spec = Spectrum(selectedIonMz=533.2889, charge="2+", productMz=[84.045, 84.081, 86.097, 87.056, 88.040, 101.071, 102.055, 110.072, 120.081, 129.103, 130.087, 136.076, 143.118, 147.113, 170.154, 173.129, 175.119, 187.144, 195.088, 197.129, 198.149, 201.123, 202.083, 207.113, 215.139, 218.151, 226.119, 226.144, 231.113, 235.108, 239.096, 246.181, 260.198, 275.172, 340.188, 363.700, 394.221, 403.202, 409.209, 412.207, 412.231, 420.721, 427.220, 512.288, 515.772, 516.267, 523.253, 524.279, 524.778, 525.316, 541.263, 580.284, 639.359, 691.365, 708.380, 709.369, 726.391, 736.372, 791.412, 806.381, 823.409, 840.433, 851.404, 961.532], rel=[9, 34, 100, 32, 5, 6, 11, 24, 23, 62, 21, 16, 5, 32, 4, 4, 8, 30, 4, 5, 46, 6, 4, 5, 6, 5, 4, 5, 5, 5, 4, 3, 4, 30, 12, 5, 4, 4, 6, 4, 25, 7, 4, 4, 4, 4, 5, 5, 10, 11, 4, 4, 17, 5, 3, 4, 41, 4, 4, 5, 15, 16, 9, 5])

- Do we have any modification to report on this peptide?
  The answer is yes: deamidation on N3.

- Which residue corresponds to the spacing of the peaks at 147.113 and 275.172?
  The gap is 128.059, which matches glutamine (Q), residue mass 128.059.

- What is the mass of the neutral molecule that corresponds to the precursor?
  From (m/z − 1.00728) × 2 we get 1064.563 Da.

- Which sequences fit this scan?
  PAN[+0.9840]KELHQK [very strong]

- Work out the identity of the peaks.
  84.045 [immonium E-H2O], 84.081 [immonium K-NH3], 86.097 [immonium L/I], 101.071 [immonium Q], 102.055 [immonium E], 110.072 [immonium H], 129.103 [y1-H2O], 130.087 [y1-NH3], 147.113 [y1], 275.172 [y2], 394.221 [y3-H2O], 523.253 [b5-H2O], 524.279 [precursor-H2O^2], 524.778 [precursor-NH3^2], 525.316 [y4], 541.263 [b5], 791.412 [b7]